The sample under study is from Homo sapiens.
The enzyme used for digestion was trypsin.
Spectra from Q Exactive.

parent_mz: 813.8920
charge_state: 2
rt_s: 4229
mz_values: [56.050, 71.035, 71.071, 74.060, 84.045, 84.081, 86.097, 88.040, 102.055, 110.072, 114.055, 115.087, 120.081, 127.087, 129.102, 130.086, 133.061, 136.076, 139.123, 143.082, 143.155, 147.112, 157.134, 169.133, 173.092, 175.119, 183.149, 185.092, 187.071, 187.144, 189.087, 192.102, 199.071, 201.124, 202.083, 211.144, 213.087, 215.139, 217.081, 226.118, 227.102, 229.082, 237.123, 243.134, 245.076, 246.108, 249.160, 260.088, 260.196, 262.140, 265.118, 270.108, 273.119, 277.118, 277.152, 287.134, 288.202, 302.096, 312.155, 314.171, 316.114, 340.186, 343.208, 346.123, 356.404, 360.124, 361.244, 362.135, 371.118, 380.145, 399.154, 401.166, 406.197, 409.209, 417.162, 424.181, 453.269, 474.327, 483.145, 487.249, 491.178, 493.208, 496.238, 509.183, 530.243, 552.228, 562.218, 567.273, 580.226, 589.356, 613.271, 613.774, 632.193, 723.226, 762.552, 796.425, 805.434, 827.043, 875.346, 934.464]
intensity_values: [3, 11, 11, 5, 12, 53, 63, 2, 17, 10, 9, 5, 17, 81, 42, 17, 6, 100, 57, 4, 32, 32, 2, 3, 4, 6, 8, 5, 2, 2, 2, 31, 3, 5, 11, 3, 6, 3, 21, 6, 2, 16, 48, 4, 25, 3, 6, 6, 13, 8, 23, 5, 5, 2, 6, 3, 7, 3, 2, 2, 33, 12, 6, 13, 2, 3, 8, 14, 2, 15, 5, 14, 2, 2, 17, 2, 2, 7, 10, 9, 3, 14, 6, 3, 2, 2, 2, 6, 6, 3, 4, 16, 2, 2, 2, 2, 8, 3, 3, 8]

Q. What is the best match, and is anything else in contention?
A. YTDEAIETDDLTIK
Confidence in the match: 0.99
Close rivals: none close

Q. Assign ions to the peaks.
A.
* 74.060 = Imm-T
* 84.045 = Imm-E-18
* 84.081 = Imm-K-17
* 86.097 = Imm-L/I
* 88.040 = Imm-D
* 102.055 = Imm-E
* 129.102 = y1-18
* 130.086 = y1-17
* 136.076 = Imm-Y
* 147.112 = y1
* 237.123 = a2
* 260.196 = y2
* 265.118 = b2
* 314.171 = internal EAI
* 316.114 = internal DEA
* 346.123 = internal TDE
* 361.244 = y3
* 362.135 = b3-18
* 380.145 = b3
* 417.162 = internal TDEA
* 474.327 = y4
* 491.178 = b4-18
* 509.183 = b4
* 552.228 = a5
* 562.218 = b5-18
* 580.226 = b5
* 589.356 = y5
* 805.434 = y7
* 934.464 = y8

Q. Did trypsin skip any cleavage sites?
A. None present.

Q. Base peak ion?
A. Ion: Imm-Y. m/z: 136.076. Corresponds to the immonium ion of tyrosine.